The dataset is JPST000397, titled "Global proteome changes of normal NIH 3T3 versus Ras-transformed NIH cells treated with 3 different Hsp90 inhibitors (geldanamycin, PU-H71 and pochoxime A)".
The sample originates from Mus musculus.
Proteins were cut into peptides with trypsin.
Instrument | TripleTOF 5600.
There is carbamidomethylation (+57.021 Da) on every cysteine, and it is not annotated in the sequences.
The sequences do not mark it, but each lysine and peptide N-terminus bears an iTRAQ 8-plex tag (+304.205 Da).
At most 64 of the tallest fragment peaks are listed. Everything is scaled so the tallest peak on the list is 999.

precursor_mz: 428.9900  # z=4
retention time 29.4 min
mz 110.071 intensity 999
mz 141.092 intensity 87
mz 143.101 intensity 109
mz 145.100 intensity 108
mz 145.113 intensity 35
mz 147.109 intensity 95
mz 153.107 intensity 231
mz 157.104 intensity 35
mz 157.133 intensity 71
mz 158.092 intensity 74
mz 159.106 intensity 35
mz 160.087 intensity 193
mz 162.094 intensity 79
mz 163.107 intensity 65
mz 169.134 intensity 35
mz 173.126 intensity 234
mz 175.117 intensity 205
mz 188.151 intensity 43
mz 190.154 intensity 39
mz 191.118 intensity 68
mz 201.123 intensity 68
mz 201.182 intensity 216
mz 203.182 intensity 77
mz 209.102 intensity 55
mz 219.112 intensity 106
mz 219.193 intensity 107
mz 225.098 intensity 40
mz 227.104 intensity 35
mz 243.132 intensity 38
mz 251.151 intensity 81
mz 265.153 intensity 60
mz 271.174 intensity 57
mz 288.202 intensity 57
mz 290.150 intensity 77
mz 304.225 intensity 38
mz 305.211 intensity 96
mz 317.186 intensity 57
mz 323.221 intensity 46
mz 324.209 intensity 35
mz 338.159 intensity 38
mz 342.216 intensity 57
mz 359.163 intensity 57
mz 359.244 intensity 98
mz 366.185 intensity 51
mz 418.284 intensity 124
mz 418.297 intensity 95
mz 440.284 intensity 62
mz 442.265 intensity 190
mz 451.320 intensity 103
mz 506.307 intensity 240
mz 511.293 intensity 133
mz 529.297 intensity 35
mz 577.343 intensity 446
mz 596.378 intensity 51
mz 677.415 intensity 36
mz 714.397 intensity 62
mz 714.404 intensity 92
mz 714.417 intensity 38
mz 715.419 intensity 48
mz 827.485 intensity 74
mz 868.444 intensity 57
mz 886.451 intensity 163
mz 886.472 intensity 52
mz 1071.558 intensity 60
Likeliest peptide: HSIEDIHAFAIR, probability 0.99
PTMs: only the fixed ones; Calculated mass: 1711.9313 Da; Explained intensity: 59%; Bonds covered: 10 of 11; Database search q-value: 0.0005; Protein: Protein FAM114A2 (Fam114a2, Q8VE88); Residues: 365-376; Organism: Mus musculus; Precursor neutral mass: 1711.931 Da; Order not shown by the fragments: E4-D5
Annotation: 110.071: Imm-H, 158.092: y_1-NH3, 173.126: internal-SI-CO, 175.117: y_1, 191.118: internal-AF-CO, 201.123: internal-SI, 209.102: internal-HA, 219.112: internal-AF, 243.132: internal-IE, 251.151: internal-IH, 265.153: b_2^2+, 271.174: y_2-NH3, 288.202: y_2, 290.150: internal-AFA, 305.211: intact tag, 342.216: y_3-NH3, 359.244: y_3, 442.265: b_1, 506.307: y_4, 511.293: b_2-H2O, 529.297: b_2, 577.343: y_5, 714.404: y_6, 827.485: y_7, 868.444: b_5-H2O, 886.451: b_5, 1071.558: y_9